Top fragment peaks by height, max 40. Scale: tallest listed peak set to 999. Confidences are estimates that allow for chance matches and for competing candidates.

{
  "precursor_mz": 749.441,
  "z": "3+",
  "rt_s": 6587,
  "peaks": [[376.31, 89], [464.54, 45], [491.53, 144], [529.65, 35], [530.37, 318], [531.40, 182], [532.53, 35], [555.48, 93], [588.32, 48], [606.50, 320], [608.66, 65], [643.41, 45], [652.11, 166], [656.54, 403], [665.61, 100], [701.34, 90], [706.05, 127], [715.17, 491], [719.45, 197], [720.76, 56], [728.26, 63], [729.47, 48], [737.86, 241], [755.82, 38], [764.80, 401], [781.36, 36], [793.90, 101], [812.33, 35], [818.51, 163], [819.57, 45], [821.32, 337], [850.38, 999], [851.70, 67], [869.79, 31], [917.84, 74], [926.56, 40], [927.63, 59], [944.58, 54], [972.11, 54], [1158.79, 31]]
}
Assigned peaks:
- y_1, 376.31
- y_2, 491.53
- y_3, 606.50
- y_4, 719.45
- y_5, 818.51
- y_10^2, 652.11
- b_3, 555.48
- b_5, 781.36
- b_6, 944.58
- b_10^2, 665.61
- b_11^2, 715.17
- b_12^2, 764.80
- b_13^2, 821.32
- y_3-H2O, 588.32
- y_4-H2O, 701.34
- b_6-H2O, 926.56
- b_10-H2O^2, 656.54
- b_11-H2O^2, 706.05
- y_5 iso1, 819.57
Proposed peptide: [+229.1629]-VLLPEYGGTK[+42.0106]VVLDDK[+229.1629] (prob. 0.99)
Modifications: a TMT 6/10/11-plex tag on the N-terminus, acetylation on K10 and a TMT 6/10/11-plex tag on K16 | Chemical formula: C98[13C]8H174N20[15N]2O30 | Theoretical neutral mass: 2245.2975 Da | Bond coverage: 9 of 15 | Organism: Homo sapiens

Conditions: Material from Homo sapiens was analysed. The proteins underwent trypsin digestion. Instrument = Orbitrap Fusion; fragmentation = CID. Fragment masses are of low resolution, good to about 0.5 m/z.